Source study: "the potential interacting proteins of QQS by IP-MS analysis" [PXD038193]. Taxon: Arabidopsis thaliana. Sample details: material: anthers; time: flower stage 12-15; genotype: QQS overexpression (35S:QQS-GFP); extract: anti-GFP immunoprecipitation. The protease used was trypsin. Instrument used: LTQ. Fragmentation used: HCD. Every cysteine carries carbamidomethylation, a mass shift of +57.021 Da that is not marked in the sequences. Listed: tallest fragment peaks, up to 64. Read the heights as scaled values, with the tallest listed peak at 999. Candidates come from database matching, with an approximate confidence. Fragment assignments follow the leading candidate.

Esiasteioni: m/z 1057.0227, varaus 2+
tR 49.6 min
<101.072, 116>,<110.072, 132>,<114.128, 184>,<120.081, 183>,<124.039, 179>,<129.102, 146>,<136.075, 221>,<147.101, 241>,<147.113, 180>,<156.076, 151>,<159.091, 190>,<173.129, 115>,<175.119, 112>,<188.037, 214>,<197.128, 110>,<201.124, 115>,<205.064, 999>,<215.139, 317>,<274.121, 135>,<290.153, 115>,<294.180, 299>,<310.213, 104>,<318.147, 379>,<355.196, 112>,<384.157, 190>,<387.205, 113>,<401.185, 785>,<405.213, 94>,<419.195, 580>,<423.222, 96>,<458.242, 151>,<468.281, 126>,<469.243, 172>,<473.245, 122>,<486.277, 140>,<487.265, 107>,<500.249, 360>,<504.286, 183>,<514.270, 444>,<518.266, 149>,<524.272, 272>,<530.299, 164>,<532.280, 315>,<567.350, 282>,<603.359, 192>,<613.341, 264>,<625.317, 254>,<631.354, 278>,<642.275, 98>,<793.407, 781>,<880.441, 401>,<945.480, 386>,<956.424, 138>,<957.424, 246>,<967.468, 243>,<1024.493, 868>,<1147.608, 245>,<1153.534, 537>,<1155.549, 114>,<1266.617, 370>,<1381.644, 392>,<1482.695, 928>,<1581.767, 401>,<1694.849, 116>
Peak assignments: 147.113 -> y1; 294.180 -> y2; 423.222 -> y3; 524.272 -> y4; 625.317 -> y5; 793.407 -> y7; 880.441 -> y8; 967.468 -> y9; 1024.493 -> y10; 1153.534 -> y11; 1266.617 -> y12; 1381.644 -> y13; 1482.695 -> y14; 1581.767 -> y15; 1694.849 -> y16; 205.064 -> b2; 318.147 -> b3; 419.195 -> b4; 532.280 -> b5; 631.354 -> b6; 129.102 -> y1-18; 405.213 -> y3-18; 355.196 -> b4-64; 401.185 -> b4-18; 468.281 -> b5-64; 514.270 -> b5-18; 567.350 -> b6-64; 613.341 -> b6-18; 290.153 -> a3; 504.286 -> a5; 173.129 -> internal-VT-28; 197.128 -> internal-IT-18; 201.124 -> internal-VT; 215.139 -> internal-IT; 120.081 -> immonium F
Top candidate: GM[+15.9949]ITLVTDLEGSSPATTEFK (confidence 99%)
PTMs: oxidation on M2
Chemical formula: C91H149N21O34S
Intensity explained: 70%
Residues whose order the peaks leave open: G1-M2, P14-A15